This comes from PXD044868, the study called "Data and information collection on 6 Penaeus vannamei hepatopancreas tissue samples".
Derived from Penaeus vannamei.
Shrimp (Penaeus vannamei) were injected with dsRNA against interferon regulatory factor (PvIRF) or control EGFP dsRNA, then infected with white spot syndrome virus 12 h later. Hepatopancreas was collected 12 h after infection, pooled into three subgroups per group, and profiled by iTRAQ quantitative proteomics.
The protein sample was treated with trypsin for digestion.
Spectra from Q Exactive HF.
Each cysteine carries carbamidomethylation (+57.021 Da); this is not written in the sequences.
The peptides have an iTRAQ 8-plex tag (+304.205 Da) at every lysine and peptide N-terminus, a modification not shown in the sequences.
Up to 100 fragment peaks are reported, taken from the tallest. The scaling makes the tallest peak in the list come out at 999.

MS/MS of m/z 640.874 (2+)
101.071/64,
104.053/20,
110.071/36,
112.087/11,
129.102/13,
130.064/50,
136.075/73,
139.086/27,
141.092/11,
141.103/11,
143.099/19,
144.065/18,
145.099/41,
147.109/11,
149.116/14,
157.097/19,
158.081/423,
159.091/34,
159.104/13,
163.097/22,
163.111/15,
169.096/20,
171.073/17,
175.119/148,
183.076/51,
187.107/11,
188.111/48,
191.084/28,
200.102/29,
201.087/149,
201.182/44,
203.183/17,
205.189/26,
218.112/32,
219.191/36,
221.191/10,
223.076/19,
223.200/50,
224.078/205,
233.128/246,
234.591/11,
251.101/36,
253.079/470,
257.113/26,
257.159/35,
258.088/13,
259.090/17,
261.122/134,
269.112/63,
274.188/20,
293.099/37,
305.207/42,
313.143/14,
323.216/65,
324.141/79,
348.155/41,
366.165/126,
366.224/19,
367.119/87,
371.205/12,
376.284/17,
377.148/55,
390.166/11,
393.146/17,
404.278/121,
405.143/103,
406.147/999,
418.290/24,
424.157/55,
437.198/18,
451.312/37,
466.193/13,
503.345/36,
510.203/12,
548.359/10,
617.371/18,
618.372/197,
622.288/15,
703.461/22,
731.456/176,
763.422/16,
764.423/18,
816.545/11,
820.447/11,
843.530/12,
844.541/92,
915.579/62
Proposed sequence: VVDLLAPYS
Confidence: almost certain
Formula: C53[13C]7H97N12[15N]O17
Calculated mass: 1279.7331 Da
Bonds covered: 7 of 8
Measured neutral mass: 1279.733 Da
Peptide ends: one end was not made by the enzyme
Residues the ladder does not order: Y8-S9
Peak identities:
136.075	imm. Y
251.101	y2-H2O
269.112	y2
348.155	y3-H2O
366.165	y3
376.284	a1
404.278	b1
437.198	y4
503.345	b2
618.372	b3
703.461	a4
731.456	b4
816.545	a5
844.541	b5
915.579	b6